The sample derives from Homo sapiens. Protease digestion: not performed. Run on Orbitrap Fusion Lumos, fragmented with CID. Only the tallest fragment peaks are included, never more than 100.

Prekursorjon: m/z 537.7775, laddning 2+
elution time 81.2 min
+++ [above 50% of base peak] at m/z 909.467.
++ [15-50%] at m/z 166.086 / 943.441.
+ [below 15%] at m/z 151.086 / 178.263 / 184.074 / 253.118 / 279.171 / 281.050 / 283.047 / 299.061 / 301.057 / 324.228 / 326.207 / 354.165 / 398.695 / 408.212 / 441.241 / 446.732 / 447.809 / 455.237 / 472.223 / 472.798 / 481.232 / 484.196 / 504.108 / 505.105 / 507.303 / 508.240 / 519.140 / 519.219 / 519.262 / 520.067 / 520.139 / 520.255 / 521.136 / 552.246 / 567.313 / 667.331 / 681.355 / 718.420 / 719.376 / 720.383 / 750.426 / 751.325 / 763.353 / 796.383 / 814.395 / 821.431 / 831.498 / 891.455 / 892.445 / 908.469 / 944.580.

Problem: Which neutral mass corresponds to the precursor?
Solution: Evaluating 2 × (m/z − 1.00728) gives 1073.540 Da.

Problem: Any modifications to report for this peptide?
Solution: No reportable modification.

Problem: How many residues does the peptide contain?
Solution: Peptide length = 10 residues.

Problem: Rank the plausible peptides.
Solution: LPIDGANDLF [confident]

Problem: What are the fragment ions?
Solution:
166.086	y1
279.171	y2
324.228	b3
508.240	y4
567.313	b6
681.355	b7
751.325	y7
796.383	b8
891.455	b9-18
892.445	b9-17
909.467	b9

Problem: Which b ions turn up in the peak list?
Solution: b3, b6, b7, b8 and b9.

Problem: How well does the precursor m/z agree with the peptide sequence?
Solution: The calculated m/z comes out at 537.7769, for an error of +1.0 ppm.